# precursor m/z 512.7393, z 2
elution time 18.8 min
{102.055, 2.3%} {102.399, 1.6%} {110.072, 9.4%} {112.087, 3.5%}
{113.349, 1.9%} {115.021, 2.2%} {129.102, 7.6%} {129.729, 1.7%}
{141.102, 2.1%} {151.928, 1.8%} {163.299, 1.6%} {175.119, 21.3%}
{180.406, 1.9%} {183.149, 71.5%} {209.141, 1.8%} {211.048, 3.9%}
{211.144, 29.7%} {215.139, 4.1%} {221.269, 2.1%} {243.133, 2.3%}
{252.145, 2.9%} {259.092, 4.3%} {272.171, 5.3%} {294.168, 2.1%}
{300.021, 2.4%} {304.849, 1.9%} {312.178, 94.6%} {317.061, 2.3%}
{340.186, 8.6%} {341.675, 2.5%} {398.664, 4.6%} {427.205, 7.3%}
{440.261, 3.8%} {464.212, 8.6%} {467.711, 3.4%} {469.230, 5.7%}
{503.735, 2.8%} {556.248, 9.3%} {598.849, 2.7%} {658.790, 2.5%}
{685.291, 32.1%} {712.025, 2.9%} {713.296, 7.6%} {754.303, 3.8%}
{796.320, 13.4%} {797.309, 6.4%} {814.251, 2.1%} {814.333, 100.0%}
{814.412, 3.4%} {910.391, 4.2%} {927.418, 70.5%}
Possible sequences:
#1 PLEEEDHR [firm]
PTMs: none
Calculated monoisotopic mass: 1023.4621 Da
Mass error: +1.9 ppm
Intensity explained: 88%
Backbone bonds with an ion: 7 of 7
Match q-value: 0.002
Neutral mass: 1023.464 Da
Peptide ends: one end was not made by the enzyme
Stretches of unproven order: none
Fragment ions: y6 (814.333), y2 (312.178), a2 (183.149), y7 (927.418), y5 (685.291), b2 (211.144), y1 (175.119), y6-18 (796.320), immonium H (110.072), y4 (556.248), b3 (340.186), y7(2+) (464.212), b6 (713.296), y3 (427.205), y6-17 (797.309), b4 (469.230), y6-18(2+) (398.664), int. EE (259.092), y7-17 (910.391), int. LE-28 (215.139), immonium R-17 (112.087), parent-18(2+) (503.735), int. LE (243.133), immonium E (102.055), y2-18 (294.168)

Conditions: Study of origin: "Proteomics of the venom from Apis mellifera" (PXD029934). The material is from Apis mellifera. Crude venom squeezed from glands and reservoirs into water; reduced, alkylated, trypsin-digested, desalted on C18; nano-LC on Acclaim PepMap C18 (123 min gradient) with Q Exactive HF-X, label-free data-dependent acquisition. The sample: material: crude venom. Proteins were subjected to digestion with trypsin. Mass spectrometer: Q Exactive HF-X.